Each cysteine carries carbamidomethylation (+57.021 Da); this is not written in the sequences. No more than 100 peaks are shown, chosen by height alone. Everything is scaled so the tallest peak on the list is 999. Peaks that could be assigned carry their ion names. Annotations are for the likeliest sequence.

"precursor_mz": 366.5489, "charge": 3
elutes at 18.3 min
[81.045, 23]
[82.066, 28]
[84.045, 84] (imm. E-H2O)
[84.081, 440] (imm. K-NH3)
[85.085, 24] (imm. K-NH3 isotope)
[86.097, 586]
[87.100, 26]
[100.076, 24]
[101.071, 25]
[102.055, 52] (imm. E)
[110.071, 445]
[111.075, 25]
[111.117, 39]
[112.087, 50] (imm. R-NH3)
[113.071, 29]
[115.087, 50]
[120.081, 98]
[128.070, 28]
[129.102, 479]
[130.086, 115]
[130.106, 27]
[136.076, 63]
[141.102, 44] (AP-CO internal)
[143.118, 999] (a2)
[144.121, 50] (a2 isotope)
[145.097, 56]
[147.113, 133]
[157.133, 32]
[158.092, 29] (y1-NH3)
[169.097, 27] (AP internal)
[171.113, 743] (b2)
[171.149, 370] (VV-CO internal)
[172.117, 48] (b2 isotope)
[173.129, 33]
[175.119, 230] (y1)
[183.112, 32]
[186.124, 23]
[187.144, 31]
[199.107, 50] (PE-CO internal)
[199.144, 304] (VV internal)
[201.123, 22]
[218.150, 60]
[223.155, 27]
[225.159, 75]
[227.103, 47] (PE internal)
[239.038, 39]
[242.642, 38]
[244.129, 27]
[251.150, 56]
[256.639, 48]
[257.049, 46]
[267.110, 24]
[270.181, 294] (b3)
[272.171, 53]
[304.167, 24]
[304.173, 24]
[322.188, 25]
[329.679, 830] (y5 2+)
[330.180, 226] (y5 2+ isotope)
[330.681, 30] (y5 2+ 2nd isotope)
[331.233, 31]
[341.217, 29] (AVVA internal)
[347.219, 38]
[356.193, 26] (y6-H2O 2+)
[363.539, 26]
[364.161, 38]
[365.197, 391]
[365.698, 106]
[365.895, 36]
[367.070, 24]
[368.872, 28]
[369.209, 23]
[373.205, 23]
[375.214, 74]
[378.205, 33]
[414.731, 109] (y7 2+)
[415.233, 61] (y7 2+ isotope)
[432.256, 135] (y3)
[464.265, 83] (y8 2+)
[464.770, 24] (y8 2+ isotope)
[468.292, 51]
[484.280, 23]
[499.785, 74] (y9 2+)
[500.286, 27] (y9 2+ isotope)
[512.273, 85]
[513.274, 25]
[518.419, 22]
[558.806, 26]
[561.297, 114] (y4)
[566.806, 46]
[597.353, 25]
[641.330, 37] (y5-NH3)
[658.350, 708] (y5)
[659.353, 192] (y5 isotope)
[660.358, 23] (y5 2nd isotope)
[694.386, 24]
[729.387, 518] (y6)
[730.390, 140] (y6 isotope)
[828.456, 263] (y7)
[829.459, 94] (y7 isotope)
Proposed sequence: VAVVAPEKER
Certainty: near certain
Mods: none
Molecular formula: C48H84N14O15
Calculated monoisotopic mass: 1096.6241 Da
Bonds covered: 8 of 9

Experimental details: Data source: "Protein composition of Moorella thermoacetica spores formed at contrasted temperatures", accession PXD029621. Species: Moorella thermoacetica ATCC 39073. Experimental condition: strain: ATCC 39073; material: spores; treatment: sporulation at 55 °C; medium: meat liver agar; extract: total spore protein extract. The proteins had been digested by trypsin. Which instrument and fragmentation? Exactive Plus and HCD.